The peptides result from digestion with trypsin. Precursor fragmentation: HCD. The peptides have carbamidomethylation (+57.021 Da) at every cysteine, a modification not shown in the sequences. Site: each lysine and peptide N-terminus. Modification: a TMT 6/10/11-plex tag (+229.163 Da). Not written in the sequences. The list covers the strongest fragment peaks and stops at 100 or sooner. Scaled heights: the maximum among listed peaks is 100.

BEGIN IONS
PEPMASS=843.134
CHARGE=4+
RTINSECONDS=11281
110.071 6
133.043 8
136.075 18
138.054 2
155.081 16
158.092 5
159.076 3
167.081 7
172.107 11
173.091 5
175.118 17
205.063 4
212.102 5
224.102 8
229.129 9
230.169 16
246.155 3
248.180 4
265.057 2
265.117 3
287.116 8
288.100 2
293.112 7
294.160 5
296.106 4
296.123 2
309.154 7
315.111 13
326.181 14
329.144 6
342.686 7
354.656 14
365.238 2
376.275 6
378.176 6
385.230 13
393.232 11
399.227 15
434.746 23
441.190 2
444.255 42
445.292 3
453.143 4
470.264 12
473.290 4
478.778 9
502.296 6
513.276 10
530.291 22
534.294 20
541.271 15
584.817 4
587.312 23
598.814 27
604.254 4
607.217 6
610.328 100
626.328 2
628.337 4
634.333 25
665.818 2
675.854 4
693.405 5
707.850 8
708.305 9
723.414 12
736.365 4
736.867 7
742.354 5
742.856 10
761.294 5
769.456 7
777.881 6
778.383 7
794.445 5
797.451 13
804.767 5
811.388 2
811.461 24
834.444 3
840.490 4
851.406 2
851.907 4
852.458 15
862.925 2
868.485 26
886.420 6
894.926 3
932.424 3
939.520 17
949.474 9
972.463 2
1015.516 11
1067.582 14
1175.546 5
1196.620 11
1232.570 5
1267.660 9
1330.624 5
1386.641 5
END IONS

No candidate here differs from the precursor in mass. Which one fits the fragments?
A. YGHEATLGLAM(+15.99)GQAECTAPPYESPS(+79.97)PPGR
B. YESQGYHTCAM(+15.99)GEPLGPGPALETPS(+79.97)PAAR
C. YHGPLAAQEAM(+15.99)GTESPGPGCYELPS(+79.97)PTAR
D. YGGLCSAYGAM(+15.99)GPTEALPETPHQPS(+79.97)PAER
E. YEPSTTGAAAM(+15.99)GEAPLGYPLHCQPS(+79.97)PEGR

YHGPLAAQEAM(+15.99)GTESPGPGCYELPS(+79.97)PTAR, candidate C.

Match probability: 99%
Marked peaks: 175.118 -> y1 | 246.155 -> y2 | 444.255 -> y4 | 708.305 -> y6 | 354.656 -> y6^2+ | 393.232 -> b1 | 530.291 -> b2 | 587.312 -> b3 | 294.160 -> b3^2+ | 342.686 -> b4^2+ | 797.451 -> b5 | 399.227 -> b5^2+ | 868.485 -> b6 | 434.746 -> b6^2+ | 939.520 -> b7 | 470.264 -> b7^2+ | 1067.582 -> b8 | 534.294 -> b8^2+ | 1196.620 -> b9 | 598.814 -> b9^2+ | 1267.660 -> b10 | 634.333 -> b10^2+ | 707.850 -> b11^2+ | 736.365 -> b12^2+ | 851.406 -> b14^2+ | 894.926 -> b15^2+ | 158.092 -> y1-NH3 | 229.129 -> y2-NH3 | 513.276 -> y5-H3PO4 | 610.328 -> y6-H3PO4 | 723.414 -> y7-H3PO4 | 852.458 -> y8-H3PO4 | 932.424 -> y8-H2O | 1015.516 -> y9-H3PO4 | 1175.546 -> y10-H3PO4 | 1232.570 -> y11-H3PO4 | 1386.641 -> y13-H3PO4 | 742.354 -> y14-H3PO4^2+ | 777.881 -> b13-H2O^2+ | 365.238 -> a1 | 502.296 -> a2 | 769.456 -> a5 | 840.490 -> a6 | 155.081 -> GP internal | 159.076 -> GT internal | 173.091 -> TA internal | 205.063 -> M(+15.99)G internal | 212.102 -> GPG internal | 265.057 -> PS(+79.97) internal | 265.117 -> YE-CO internal | 293.112 -> YE internal | 309.154 -> PGPG internal | 315.111 -> PGC internal | 329.144 -> AQE internal | 453.143 -> CYE internal | 607.217 -> PGCYE internal | 110.071 -> immonium H | 133.043 -> immonium C(cam) | 136.075 -> immonium Y | 230.169 -> tag ion | 736.867 -> b12^2+ iso1 | 778.383 -> b13-H2O^2+ iso1 | 851.907 -> b14^2+ iso1